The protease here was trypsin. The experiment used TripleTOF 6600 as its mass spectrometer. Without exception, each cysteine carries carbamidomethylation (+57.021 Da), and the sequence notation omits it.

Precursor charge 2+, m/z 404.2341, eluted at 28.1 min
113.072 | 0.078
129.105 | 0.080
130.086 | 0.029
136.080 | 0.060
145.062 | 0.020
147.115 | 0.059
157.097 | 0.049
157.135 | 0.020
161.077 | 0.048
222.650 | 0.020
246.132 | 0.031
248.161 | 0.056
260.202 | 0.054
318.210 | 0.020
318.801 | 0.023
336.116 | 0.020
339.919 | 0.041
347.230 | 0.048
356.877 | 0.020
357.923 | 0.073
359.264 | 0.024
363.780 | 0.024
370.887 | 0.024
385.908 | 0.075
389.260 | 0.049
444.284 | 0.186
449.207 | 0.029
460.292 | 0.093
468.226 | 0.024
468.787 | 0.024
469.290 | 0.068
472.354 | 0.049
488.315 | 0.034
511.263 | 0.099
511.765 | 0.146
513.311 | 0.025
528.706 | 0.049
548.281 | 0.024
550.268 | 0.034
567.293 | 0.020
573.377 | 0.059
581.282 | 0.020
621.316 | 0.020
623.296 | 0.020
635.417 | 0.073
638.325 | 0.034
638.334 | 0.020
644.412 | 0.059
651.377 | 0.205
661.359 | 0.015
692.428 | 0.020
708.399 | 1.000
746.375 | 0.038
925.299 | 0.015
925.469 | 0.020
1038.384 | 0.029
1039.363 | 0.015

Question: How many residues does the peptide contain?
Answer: It has 7 residues.

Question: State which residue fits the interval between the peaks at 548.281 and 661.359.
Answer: Taking the difference yields 113.078, in agreement with leucine or isoleucine (L/I), residue mass 113.084.

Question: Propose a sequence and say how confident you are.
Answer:
#1 VGYDILK (0.95)

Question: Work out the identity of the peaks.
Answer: y1 = 147.115; y2 = 260.202; y4 = 488.315; y5 = 651.377; y6 = 708.399; b2 = 157.097; b5 = 548.281; b6 = 661.359; y1-NH3 = 130.086; a2 = 129.105; internal-GYDI = 449.207

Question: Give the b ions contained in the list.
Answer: b2, b5 and b6.

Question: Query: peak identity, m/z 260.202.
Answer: m/z 260.202 is due to y2, that is, the last 2 residues (LK), charge 1+.

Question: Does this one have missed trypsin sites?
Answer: Count: 0.